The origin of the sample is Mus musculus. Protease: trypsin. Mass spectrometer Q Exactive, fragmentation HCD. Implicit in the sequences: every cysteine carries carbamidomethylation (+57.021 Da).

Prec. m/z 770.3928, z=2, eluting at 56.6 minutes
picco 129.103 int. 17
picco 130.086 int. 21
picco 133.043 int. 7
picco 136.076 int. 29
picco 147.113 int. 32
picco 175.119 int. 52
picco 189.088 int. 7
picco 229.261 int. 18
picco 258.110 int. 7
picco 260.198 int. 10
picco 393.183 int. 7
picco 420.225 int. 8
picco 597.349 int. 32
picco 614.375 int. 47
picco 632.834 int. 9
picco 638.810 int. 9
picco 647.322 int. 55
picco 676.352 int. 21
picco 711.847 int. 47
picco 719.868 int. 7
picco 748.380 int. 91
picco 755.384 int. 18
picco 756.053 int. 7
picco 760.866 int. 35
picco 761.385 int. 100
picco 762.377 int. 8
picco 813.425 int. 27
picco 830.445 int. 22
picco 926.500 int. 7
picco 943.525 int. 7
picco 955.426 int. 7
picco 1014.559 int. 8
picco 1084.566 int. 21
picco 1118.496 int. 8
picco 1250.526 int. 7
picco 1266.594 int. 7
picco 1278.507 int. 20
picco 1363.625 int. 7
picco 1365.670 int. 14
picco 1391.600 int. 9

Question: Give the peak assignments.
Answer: 175.119 = y1 +R | 614.375 = y5 | 830.445 = y7 +SE | 943.525 = y8 +L | 1014.559 = y9 +A | 632.834 = y11^2 +YS | 676.352 = y12^2 +S | 719.868 = y13^2 +S | 189.088 = b2 +TS | 1266.594 = b12 | 1365.670 = b13 +V | 597.349 = y5-17 | 813.425 = y7-17 | 926.500 = y8-17 | 1084.566 = y10-17 | 258.110 = b3-18 | 761.385 = prec-18^2 | 136.076 = Y immonium

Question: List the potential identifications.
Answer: TSSYSALSEPSRVR
Match probability: 99%